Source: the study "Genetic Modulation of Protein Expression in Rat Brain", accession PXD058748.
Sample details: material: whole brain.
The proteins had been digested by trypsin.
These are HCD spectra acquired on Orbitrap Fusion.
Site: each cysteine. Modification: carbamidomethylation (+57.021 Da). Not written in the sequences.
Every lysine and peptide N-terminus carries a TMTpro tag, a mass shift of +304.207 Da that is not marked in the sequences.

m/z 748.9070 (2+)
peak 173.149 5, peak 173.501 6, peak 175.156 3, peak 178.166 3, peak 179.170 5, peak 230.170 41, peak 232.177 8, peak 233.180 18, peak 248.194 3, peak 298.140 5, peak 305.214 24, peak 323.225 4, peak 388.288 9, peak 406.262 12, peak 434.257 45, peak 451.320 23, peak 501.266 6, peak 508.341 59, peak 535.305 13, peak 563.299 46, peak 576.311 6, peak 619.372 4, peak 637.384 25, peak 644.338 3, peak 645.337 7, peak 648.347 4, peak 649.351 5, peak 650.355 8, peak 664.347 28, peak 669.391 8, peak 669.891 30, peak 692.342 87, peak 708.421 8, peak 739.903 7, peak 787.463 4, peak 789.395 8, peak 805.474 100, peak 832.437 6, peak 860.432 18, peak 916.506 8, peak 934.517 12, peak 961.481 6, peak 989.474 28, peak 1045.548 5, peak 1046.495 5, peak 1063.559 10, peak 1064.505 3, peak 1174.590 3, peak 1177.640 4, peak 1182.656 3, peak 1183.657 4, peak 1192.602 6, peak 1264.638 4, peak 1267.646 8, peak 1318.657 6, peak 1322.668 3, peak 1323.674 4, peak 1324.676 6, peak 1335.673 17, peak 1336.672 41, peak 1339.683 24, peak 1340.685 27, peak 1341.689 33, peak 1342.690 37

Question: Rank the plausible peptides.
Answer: EEEPAEGK (very strong, 99%)

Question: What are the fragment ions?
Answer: 298.140 (int EPA), 305.214 (cleaved tag), 406.262 (a1), 434.257 (b1), 451.320 (y1), 508.341 (y2), 535.305 (a2), 563.299 (b2), 619.372 (y3-H2O), 637.384 (y3), 664.347 (a3), 692.342 (b3), 708.421 (y4), 739.903 (precursor-H2O++), 787.463 (y5-H2O), 789.395 (b4), 805.474 (y5), 832.437 (a5), 860.432 (b5), 916.506 (y6-H2O), 934.517 (y6), 961.481 (a6), 989.474 (b6), 1045.548 (y7-H2O), 1046.495 (b7), 1063.559 (y7)